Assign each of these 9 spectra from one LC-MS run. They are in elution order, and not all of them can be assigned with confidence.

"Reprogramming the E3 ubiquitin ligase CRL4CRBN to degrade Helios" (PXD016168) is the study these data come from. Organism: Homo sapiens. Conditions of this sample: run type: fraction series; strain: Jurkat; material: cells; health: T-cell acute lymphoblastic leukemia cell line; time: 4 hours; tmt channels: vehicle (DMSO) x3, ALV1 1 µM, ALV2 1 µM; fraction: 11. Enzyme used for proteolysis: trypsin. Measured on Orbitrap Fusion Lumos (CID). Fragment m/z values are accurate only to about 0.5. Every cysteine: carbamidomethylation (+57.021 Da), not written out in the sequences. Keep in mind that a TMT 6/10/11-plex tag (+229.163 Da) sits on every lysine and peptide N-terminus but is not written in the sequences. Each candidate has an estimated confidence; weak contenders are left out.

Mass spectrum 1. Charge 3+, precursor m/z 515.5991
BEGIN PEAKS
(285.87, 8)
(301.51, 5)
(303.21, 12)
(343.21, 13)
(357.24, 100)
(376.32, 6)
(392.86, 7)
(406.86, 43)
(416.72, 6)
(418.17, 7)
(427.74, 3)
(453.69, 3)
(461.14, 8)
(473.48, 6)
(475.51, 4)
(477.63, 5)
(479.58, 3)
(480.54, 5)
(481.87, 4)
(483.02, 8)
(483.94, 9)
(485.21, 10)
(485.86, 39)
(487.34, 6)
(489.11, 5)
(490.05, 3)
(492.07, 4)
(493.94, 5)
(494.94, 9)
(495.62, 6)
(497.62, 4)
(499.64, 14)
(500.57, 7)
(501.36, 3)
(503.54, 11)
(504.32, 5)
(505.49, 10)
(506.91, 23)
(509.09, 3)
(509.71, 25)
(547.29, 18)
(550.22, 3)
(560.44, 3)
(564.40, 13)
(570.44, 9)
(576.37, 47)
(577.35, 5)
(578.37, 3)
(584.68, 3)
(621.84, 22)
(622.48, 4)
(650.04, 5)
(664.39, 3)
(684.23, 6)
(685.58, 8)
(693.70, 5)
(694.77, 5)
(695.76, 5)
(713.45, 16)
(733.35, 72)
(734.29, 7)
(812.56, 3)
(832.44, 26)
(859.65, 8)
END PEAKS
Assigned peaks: 303.21 (y3), 418.17 (y4), 547.29 (y5), 733.35 (y6), 832.44 (y7), 416.72 (y7(2+)), 485.21 (y8(2+)), 576.37 (b4), 713.45 (b5), 357.24 (b5(2+)), 812.56 (b6), 406.86 (b6(2+)), 499.64 (b7(2+)), 564.40 (b8(2+)), 621.84 (b9(2+)), 487.34 (b3-18), 509.71 (precursor-18(3+)), 577.35 (b4 13C), 734.29 (y6 13C)
Leading candidate: FGAAHVWEN[+0.9840]GAR (99%)
Modifications: deamidation on N9 | Observed mass: 1543.775 Da

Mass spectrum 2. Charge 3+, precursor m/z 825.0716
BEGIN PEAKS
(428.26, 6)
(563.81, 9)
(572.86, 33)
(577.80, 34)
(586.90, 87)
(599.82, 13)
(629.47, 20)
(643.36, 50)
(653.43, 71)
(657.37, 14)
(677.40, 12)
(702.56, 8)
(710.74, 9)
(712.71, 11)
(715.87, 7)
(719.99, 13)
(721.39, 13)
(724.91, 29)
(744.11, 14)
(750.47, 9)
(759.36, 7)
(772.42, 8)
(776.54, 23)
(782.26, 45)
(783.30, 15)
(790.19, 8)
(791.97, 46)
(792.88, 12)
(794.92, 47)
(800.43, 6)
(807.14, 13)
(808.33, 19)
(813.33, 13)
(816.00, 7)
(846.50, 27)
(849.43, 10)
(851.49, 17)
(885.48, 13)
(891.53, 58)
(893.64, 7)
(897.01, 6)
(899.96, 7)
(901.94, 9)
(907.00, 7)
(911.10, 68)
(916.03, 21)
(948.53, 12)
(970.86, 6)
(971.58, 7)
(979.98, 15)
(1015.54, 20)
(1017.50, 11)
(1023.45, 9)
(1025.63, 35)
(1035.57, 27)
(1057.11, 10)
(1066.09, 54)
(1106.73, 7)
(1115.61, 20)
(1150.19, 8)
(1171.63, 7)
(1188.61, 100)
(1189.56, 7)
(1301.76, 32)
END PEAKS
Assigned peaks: 428.26 (y4), 653.43 (y6), 1025.63 (y9), 1188.61 (y10), 1301.76 (y11), 791.97 (y14(2+)), 849.43 (y15(2+)), 599.82 (y16(3+)), 677.40 (b4), 776.54 (b5), 891.53 (b6), 948.53 (b7), 586.90 (b9(2+)), 643.36 (b10(2+)), 724.91 (b11(2+)), 846.50 (b13(2+)), 911.10 (b14(2+)), 1023.45 (b16(2+)), 1150.19 (b19(2+)), 893.64 (y8-18), 1171.63 (y10-17), 1017.50 (b8-18), 715.87 (b11-18(2+)), 901.94 (b14-18(2+)), 719.99 (y12(2+) or y19(3+)), 782.26 (b12(2+) or y7), 1035.57 (b8 or y18(2+)), 1189.56 (y10 13C)
Leading candidate: SSLCVN[+0.9840]GSHIYNEEPQGPVR (99%)
Modifications: deamidation on N6 | Observed mass: 2472.193 Da

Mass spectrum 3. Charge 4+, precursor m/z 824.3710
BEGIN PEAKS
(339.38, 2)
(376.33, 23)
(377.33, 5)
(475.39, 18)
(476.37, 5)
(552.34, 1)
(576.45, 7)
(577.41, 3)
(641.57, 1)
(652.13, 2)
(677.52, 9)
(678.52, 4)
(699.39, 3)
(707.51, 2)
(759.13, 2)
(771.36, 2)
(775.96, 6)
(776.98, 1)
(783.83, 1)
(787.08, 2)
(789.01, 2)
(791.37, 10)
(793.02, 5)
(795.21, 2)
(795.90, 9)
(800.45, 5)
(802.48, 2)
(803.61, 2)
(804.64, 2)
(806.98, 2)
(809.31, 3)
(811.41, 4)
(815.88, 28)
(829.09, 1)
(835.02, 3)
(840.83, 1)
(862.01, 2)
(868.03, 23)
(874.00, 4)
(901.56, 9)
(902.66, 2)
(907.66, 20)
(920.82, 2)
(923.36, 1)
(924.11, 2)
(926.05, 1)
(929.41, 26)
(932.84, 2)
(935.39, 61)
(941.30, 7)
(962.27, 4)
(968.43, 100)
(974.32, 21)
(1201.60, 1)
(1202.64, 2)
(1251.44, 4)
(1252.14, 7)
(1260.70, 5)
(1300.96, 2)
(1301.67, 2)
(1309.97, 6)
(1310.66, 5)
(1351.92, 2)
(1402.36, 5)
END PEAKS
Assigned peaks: 376.33 (y1), 475.39 (y2), 576.45 (y3), 677.52 (y4), 868.03 (y14(2+)), 968.43 (b15-98(2+)), 377.33 (y1 13C), 476.37 (y2 13C), 577.41 (y3 13C), 678.52 (y4 13C)
Leading candidate: VNFS[+79.9663]EEGETEEDDQDSSHSSVTTVK (20%); else VNFSEEGETEEDDQDSSHSS[+79.9663]VTTVK (20%); else VNFSEEGETEEDDQDSSHS[+79.9663]SVTTVK (20%); else VNFSEEGETEEDDQDS[+79.9663]SHSSVTTVK (15%)
Positional isomers that this scan does not fully resolve.
Observed mass: 3293.455 Da

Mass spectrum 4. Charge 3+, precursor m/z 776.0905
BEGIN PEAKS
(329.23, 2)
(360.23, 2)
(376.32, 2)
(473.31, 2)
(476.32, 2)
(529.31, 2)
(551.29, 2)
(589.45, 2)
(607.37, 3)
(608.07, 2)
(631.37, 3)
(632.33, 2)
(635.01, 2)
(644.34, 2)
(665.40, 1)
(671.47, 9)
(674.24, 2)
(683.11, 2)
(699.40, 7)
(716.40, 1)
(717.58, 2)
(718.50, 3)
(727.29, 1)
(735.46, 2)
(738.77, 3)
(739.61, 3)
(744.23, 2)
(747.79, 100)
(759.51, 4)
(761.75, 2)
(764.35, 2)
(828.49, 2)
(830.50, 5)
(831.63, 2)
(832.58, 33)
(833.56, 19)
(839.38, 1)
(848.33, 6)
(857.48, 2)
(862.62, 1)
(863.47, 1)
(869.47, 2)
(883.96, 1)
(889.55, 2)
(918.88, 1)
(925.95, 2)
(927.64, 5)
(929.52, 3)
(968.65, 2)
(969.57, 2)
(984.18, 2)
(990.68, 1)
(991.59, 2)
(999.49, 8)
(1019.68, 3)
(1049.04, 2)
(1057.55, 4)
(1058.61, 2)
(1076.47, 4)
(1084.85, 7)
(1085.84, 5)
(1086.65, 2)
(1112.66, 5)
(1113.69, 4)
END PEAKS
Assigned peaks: 631.37 (y6), 1112.66 (y11), 747.79 (y15(2+)), 717.58 (b4), 832.58 (b5), 1057.55 (b8), 607.37 (b9(2+)), 1019.68 (b18(2+)), 699.40 (b4-18), 632.33 (y6 13C), 833.56 (b5 13C), 1058.61 (b8 13C), 1113.69 (y11 13C)
Leading candidate: VFLQDGPARPASPEAGNTLR picked at isotope +1 (95%)
Modifications: only the fixed ones | Observed mass: 2325.250 Da (M+1 peak)

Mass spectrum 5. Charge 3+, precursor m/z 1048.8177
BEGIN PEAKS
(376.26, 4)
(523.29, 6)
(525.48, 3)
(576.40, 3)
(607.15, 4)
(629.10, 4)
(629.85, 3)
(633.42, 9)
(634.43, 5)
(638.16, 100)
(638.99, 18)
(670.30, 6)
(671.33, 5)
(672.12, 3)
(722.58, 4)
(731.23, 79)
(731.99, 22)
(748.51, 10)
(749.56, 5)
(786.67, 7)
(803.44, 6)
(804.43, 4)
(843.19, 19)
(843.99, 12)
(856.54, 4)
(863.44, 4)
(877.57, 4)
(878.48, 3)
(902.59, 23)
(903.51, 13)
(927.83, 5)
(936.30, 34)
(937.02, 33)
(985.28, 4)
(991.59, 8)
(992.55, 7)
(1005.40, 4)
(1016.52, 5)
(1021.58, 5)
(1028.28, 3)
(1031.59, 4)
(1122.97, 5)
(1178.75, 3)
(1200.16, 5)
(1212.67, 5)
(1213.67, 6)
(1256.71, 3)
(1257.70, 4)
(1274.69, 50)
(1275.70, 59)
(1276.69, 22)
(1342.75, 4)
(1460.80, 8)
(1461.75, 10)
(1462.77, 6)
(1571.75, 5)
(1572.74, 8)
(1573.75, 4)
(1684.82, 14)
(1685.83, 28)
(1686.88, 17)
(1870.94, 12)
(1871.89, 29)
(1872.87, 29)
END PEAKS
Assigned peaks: 376.26 (y1), 576.40 (y3), 633.42 (y4), 748.51 (y5), 877.57 (y6), 991.59 (y7), 1274.69 (y10), 638.16 (y10(2+)), 1460.80 (y11), 731.23 (y11(2+)), 803.44 (b5), 1212.67 (b8), 1571.75 (b11), 786.67 (b11(2+)), 1684.82 (b12), 843.19 (b12(2+)), 1870.94 (b13), 936.30 (b13(2+)), 1257.70 (y10-17), 1031.59 (b7-18), 1021.58 (a7), 902.59 (b6 or y14(2+)), 634.43 (y4 13C), 749.56 (y5 13C), 804.43 (b5 13C)
Leading candidate: NSQEDVFYEDDIWPGENEN[+0.9840]GAEK (95%)
Modifications: deamidation on N19 | Observed mass: 3143.431 Da

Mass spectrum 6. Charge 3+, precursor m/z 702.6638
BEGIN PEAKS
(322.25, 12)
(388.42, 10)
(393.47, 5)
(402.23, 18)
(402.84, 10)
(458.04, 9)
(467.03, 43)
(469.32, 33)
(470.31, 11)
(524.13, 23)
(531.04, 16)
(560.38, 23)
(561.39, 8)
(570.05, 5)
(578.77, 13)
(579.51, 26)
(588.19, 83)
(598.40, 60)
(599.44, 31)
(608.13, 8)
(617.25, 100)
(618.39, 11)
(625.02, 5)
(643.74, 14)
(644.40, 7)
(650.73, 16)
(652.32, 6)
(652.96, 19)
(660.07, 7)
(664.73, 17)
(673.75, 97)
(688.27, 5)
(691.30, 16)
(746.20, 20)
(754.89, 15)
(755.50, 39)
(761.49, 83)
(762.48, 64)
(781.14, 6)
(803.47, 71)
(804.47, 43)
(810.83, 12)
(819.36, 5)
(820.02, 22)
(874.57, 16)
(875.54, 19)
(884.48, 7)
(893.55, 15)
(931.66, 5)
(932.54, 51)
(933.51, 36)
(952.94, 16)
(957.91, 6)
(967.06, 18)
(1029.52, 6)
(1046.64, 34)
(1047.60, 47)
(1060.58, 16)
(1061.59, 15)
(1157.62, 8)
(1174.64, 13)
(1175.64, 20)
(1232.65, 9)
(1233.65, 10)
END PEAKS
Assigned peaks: 322.25 (y2), 469.32 (y3), 598.40 (y4), 761.49 (y5), 874.57 (y6), 931.66 (y7), 1046.64 (y8), 524.13 (y8(2+)), 1174.64 (y9), 652.32 (y10(2+)), 560.38 (b3), 803.47 (b5), 932.54 (b6), 1060.58 (b7), 531.04 (b7(2+)), 1175.64 (b8), 1232.65 (b9), 673.75 (b10(2+)), 754.89 (b11(2+)), 819.36 (b12(2+)), 1029.52 (y8-17), 579.51 (b8-18(2+) or y9-17(2+)), 588.19 (y9(2+) or b8(2+)), 1157.62 (b8-18 or y9-17), 470.31 (y3 13C), 561.39 (b3 13C), 599.44 (y4 13C), 804.47 (b5 13C), 933.51 (b6 13C)
Leading candidate: NSEGWEQN[+0.9840]GLYEFFR (95%)
Modifications: deamidation on N8 | Observed mass: 2104.970 Da

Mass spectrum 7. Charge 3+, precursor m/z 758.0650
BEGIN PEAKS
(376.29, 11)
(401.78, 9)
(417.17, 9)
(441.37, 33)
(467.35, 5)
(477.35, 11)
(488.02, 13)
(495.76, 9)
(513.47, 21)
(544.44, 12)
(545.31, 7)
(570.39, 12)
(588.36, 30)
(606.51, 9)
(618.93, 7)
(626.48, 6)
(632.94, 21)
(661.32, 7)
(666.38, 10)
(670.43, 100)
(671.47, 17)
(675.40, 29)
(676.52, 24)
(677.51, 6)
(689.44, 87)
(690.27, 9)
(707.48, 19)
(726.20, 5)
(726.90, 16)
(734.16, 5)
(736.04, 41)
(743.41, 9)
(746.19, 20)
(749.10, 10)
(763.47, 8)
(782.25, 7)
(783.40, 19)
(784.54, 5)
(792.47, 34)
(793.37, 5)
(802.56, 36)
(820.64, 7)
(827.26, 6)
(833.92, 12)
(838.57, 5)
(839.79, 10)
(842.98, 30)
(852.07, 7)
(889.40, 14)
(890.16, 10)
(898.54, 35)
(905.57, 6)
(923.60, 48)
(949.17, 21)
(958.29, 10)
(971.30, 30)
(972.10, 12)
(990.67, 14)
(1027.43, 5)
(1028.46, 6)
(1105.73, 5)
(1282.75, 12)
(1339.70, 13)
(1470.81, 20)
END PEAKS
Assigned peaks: no ion series assigned
Leading candidate: no peptide assigned
Observed mass: 2271.173 Da

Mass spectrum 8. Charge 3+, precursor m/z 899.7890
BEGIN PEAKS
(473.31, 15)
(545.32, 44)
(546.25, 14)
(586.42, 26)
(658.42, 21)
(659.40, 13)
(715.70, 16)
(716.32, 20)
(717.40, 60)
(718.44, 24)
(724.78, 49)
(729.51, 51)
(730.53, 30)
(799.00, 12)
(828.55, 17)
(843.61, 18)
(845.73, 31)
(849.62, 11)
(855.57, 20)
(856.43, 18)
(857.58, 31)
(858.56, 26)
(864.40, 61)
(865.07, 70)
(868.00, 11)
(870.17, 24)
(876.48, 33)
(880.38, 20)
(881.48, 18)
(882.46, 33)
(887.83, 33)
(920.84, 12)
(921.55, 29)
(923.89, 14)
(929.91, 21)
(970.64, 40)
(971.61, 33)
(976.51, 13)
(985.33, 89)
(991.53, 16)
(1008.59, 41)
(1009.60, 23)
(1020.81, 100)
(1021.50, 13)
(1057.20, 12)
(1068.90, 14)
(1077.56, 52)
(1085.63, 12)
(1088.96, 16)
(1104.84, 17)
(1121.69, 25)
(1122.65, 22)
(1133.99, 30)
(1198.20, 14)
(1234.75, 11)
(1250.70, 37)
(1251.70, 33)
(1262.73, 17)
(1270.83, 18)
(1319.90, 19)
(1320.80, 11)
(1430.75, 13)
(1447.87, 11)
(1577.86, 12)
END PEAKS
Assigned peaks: 545.32 (y4), 658.42 (y5), 729.51 (y6), 857.58 (y7), 970.64 (y8), 1085.63 (y9), 1447.87 (y12), 724.78 (y12(2+)), 845.73 (y14(2+)), 473.31 (b2), 586.42 (b3), 717.40 (b4), 880.38 (b5), 1008.59 (b6), 1121.69 (b7), 1250.70 (b8), 864.40 (b12(2+)), 985.33 (b14(2+)), 1020.81 (b15(2+)), 1133.99 (b17(2+)), 1430.75 (y12-17), 855.57 (b12-18(2+)), 546.25 (y4 13C), 718.44 (b4 13C), 730.53 (y6 13C), 1009.60 (b6 13C), 1122.65 (b7 13C), 1251.70 (b8 13C)
Leading candidate: NELMYQLEQD[-18.0106]HDLQAILQER (80%); else NELMYQLEQDHD[-18.0106]LQAILQER (5%)
Positional isomers that this scan does not fully resolve.
Observed mass: 2696.345 Da

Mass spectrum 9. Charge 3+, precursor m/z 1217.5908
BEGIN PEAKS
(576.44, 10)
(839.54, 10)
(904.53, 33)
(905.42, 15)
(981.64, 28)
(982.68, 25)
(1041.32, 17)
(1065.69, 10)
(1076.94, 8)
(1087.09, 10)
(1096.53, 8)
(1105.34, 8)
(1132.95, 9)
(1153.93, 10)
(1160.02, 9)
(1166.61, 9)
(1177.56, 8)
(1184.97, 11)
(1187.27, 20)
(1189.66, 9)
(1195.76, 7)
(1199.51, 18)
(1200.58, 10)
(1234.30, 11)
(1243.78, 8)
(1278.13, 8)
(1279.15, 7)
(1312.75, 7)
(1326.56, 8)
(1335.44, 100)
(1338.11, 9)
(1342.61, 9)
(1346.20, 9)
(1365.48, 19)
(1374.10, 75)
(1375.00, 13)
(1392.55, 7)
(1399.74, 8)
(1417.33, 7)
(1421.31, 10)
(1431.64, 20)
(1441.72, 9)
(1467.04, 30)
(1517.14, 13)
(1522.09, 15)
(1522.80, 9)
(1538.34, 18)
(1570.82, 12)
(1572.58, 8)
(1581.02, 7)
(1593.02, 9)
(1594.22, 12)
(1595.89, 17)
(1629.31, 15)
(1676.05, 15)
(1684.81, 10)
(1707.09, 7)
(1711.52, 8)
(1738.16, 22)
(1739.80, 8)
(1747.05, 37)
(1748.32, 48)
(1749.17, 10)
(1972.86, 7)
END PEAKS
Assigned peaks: no ion series assigned
Leading candidate: unidentified
Observed mass: 3649.751 Da